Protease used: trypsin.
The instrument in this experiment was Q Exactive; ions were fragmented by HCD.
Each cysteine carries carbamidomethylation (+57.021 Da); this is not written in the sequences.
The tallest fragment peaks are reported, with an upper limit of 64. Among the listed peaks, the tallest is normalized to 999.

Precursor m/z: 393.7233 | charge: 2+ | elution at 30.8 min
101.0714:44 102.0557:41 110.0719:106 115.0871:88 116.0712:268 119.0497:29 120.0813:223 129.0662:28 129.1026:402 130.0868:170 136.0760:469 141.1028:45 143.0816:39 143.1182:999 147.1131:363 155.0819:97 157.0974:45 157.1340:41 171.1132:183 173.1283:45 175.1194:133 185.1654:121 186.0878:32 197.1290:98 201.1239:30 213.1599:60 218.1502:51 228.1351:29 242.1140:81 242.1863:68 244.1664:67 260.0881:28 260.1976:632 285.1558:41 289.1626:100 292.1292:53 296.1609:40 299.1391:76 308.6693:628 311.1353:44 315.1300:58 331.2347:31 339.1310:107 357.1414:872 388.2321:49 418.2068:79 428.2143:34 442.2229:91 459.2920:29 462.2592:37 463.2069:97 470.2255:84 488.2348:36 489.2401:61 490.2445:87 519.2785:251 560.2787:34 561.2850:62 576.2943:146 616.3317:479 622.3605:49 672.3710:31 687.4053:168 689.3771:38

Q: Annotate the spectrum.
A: y1 (147.1131) | y2 (260.1976) | y4 (462.2592) | y5 (519.2785) | y6 (616.3317) | y6++ (308.6693) | b2 (171.1132) | y1-H2O (129.1026) | y1-NH3 (130.0868) | y2-H2O (242.1863) | a2 (143.1182) | internal-PG (155.0819) | internal-PGS (242.1140) | internal-GSD (260.0881) | internal-PGSD (357.1414) | internal-PGSDI (470.2255)

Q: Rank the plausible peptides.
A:
1. GIPGSDIK, probability 98%

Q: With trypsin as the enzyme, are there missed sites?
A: Zero.

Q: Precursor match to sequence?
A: m/z calculated: 393.7214. Resulting error: +4.7 ppm.

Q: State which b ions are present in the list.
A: b2.

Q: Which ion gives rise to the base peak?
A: That's a2 at m/z 143.1182, in other words the first 2 residues (GI), charge 1+, minus CO.